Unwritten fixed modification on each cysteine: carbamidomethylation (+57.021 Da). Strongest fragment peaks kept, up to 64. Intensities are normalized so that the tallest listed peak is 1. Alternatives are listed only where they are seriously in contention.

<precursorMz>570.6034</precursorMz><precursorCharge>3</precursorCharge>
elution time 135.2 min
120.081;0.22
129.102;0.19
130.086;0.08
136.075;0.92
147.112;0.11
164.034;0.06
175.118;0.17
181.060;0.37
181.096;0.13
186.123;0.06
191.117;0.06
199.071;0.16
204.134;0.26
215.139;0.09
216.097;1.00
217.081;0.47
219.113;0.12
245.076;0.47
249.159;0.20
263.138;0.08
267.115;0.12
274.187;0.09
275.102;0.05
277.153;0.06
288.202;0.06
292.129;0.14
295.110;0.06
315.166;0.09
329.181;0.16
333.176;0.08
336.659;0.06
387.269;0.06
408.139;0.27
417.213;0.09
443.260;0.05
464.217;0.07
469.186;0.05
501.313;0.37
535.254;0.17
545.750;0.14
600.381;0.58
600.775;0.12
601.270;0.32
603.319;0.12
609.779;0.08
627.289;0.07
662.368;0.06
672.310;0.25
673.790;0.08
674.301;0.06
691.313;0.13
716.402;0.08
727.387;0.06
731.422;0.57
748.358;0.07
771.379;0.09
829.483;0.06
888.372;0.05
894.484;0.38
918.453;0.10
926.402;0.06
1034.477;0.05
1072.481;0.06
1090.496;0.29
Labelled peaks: 147.112 y(1) | 204.134 y(2) | 333.176 y(3) | 464.217 y(4) | 535.254 y(5) | 672.310 y(6) | 336.659 y(6)^2 | 771.379 y(7) | 918.453 y(8) | 1090.496 y(10) | 545.750 y(10)^2 | 609.779 y(11)^2 | 691.313 y(12)^2 | 216.097 b(2) | 329.181 b(3) | 129.102 y(1)-H2O | 130.086 y(1)-NH3 | 186.123 y(2)-H2O | 315.166 y(3)-H2O | 1072.481 y(10)-H2O | 600.775 y(11)-H2O^2 | 601.270 y(11)-NH3^2 | 199.071 b(2)-NH3 | 249.159 internal-LY-CO | 277.153 internal-LY | 292.129 internal-YQ | 469.186 internal-HAME | 120.081 imm. F | 136.075 imm. Y
Assignment: SQLYQGDFVHAMEGK - near certain
Formula: C75H112N20O24S; Share of listed intensity explained: 50%; Taxon: Homo sapiens; Observed mass: 1708.788 Da; Residues the ladder does not order: S1-Q2, G6-D7
Probable second peptide in the scan: DEYMVNLVR (2+), giving 175.118 y(1) | 245.076 b(2) | 274.187 y(2) | 387.269 y(3) | 408.139 b(3) | 501.313 y(4) | 600.381 y(5) | 731.422 y(6) | 894.484 y(7)

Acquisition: The analysed material came from Homo sapiens. Enzyme: trypsin. The experiment used HCD for fragmentation.